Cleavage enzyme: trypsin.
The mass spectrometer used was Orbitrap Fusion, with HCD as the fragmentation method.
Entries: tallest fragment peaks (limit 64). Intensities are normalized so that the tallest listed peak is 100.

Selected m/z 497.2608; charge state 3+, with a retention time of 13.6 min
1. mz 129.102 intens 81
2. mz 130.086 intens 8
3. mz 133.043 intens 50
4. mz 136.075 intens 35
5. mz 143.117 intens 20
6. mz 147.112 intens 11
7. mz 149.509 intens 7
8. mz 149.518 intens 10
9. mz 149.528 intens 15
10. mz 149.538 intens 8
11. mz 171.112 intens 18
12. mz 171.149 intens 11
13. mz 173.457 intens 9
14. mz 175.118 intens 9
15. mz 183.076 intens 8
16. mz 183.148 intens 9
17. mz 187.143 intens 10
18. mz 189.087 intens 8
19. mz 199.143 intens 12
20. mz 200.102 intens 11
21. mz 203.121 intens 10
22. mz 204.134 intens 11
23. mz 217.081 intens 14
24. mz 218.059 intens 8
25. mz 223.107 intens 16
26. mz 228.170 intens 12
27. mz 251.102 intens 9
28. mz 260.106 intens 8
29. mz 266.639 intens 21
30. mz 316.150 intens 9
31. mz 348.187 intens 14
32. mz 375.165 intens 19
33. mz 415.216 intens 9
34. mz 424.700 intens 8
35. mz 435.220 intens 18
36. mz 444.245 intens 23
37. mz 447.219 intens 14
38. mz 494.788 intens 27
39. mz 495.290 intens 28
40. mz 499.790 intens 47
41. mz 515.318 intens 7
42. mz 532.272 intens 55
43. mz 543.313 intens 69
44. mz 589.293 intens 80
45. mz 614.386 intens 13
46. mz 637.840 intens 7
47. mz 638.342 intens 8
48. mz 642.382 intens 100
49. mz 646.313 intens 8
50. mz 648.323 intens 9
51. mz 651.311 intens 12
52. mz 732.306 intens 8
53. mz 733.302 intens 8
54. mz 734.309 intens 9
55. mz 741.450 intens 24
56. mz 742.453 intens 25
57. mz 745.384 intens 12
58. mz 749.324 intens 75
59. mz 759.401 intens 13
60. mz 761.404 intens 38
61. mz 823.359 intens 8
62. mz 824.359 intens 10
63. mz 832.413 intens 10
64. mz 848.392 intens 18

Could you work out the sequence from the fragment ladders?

The precursor sits at m/z 497.2608 with charge 3+, so the neutral mass is 1488.761 Da.

y series, read from the C-terminus, starting from water plus a proton (19.018):
y1 147.112: +128.094 = K
y2 204.134: +57.022 = G
y4 348.187: +144.053 = a mass that would fit G + S
y5 435.220: +87.033 = S
y6 532.272: +97.052 = P
y7 589.293: +57.021 = G
y8 749.324: +160.031 = C(+57.02)
y9 848.392: +99.068 = V
Difference between MH+ and the last y ion: 641.38 = a gap, not read here

b ions in order from the N-terminus, measured from a proton (1.007):
b? 444.245: +443.238 = a gap, not read here
b? 543.313: +99.068 = V
b? 642.382: +99.069 = V
b? 741.450: +99.068 = V

From these steps alone: [443.238]VVVC(+57.02)GPS[144.053]GK.

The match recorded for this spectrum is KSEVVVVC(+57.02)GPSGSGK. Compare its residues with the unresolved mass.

KSEV accounts for the 443.238 gap (calc. 443.238).
GS accounts for the 144.053 gap (calc. 144.053).
Calculated mass 1488.761 Da; observed 1488.761 Da.

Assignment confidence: 99%
Assignments: {"129.102": "y_1-H2O", "130.086": "y_1-NH3", "133.043": "immonium C(cam)", "147.112": "y_1", "171.149": "internal VV-CO", "189.087": "internal SE-CO", "199.143": "internal VV", "204.134": "y_2", "217.081": "internal SE", "218.059": "internal C(+57.02)G", "260.106": "internal VC(+57.02)", "266.639": "y_6++", "316.150": "internal SEV", "348.187": "y_4", "375.165": "y_8++", "415.216": "internal SEVV", "424.700": "y_9++", "435.220": "y_5", "444.245": "b_4", "515.318": "a_5", "532.272": "y_6", "543.313": "b_5", "589.293": "y_7", "614.386": "a_6", "642.382": "b_6", "741.450": "b_7", "745.384": "p++", "749.324": "y_8", "848.392": "y_9"}